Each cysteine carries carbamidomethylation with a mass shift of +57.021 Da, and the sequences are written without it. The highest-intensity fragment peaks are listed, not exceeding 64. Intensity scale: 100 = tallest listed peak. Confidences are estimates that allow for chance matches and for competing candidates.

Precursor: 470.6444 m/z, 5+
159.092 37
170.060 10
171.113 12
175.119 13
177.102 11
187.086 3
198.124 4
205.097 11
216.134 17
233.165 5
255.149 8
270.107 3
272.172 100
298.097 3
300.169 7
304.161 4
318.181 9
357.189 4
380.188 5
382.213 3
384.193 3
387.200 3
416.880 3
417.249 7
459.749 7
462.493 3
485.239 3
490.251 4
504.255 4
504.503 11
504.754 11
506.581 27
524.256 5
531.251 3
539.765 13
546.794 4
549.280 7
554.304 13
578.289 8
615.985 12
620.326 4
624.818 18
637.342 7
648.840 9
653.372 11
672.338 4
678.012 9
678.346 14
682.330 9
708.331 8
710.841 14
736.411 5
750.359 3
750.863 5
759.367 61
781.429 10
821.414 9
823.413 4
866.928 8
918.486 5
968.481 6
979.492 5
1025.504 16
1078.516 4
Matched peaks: 175.119 (y1); 304.161 (y2); 417.249 (y3); 554.304 (y4); 653.372 (y5); 781.429 (y6); 918.486 (y7); 459.749 (y7 2+); 1078.516 (y8); 539.765 (y8 2+); 624.818 (y10 2+); 416.880 (y10 3+); 682.330 (y11 2+); 710.841 (y12 2+); 759.367 (y13 2+); 506.581 (y13 3+); 823.413 (y14 2+); 549.280 (y14 3+); 866.928 (y15 2+); 578.289 (y15 3+); 615.985 (y16 3+); 678.012 (y17 3+); 205.097 (b2); 318.181 (b3); 504.255 (b4); 382.213 (y6-H2O 2+); 531.251 (y8-NH3 2+); 750.359 (y13-H2O 2+); 187.086 (b2-H2O); 300.169 (b3-H2O); 177.102 (a2); 171.113 (int GI); 198.124 (int SK-H2O); 216.134 (int SK); 270.107 (int PGN[Deamidated]); 298.097 (int CH); 387.200 (int WLS); 159.092 (imm(W)); 678.346 (y17 3+ M+1); 750.863 (y13-H2O 2+ M+1)
Peptide: FGIWLSKPGN[Deamidated]GICHQVHLER - high, 99%
Error: +0.3 ppm
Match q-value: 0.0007
Protein: Aconitate hydratase A (aco, O67656)
Taxon: Aquifex aeolicus
Measured neutral mass: 2348.186 Da

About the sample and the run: The sample material stems from Aquifex aeolicus. Digested with trypsin. The instrument was Q Exactive, and the fragmentation method was HCD.